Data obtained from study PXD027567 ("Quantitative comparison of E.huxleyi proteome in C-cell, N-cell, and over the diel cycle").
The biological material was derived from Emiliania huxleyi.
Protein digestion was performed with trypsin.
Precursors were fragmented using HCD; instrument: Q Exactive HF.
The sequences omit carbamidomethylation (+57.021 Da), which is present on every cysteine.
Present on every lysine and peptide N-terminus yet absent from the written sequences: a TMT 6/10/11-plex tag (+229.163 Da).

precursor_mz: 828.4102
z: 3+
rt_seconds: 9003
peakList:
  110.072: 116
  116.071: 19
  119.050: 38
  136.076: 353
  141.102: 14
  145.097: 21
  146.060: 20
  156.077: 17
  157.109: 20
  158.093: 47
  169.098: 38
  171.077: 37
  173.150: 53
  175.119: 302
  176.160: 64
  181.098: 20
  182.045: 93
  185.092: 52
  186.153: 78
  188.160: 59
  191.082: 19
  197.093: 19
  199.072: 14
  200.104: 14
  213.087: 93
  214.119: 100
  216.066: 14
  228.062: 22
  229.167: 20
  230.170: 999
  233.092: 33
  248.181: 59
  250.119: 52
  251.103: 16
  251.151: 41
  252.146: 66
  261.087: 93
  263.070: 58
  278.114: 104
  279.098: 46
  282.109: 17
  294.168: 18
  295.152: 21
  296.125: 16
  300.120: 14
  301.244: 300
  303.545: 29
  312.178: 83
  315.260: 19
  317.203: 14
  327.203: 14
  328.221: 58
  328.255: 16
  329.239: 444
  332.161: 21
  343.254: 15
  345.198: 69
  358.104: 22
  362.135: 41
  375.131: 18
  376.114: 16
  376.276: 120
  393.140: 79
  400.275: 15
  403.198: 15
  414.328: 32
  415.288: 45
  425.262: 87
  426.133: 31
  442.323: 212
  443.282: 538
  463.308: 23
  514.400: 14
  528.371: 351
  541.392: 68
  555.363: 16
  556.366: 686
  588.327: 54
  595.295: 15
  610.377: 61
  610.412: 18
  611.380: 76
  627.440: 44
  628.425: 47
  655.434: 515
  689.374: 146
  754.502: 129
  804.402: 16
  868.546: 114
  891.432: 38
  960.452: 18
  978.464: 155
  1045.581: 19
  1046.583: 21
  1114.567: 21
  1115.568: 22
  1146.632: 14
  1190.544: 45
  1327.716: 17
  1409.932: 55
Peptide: VNIVVNYDM(ox)PDSSDTYLHR
Reliability: confident, 99%
Mods: oxidation on M9; Elemental formula: C105[13C]4H168N27[15N]O36S
Annotated peaks: 175.119 [y(1)]; 312.178 [y(2)]; 425.262 [y(3)]; 588.327 [y(4)]; 689.374 [y(5)]; 804.402 [y(6)]; 891.432 [y(7)]; 978.464 [y(8)]; 1190.544 [y(10)]; 329.239 [b(1)]; 443.282 [b(2)]; 556.366 [b(3)]; 655.434 [b(4)]; 754.502 [b(5)]; 868.546 [b(6)]; 1146.632 [b(8)]; 157.109 [y(1)-H2O]; 158.093 [y(1)-NH3]; 294.168 [y(2)-H2O]; 295.152 [y(2)-NH3]; 960.452 [y(8)-H2O]; 301.244 [a(1)]; 415.288 [a(2)]; 528.371 [a(3)]; 627.440 [a(4)]; 185.092 [int PD-CO]; 213.087 [int PD]; 214.119 [int VN]; 250.119 [int NY-CO]; 251.103 [int YD-CO]; 251.151 [int LH]; 263.070 [int DM(ox)]; 278.114 [int NY]; 279.098 [int YD]; 282.109 [int PDS-H2O]; 300.120 [int PDS]; 327.203 [int NIV]; 393.140 [int NYD]; 426.133 [int YDM(ox)]; 110.072 [immonium H]; 136.076 [immonium Y]; 230.170 [tag ion]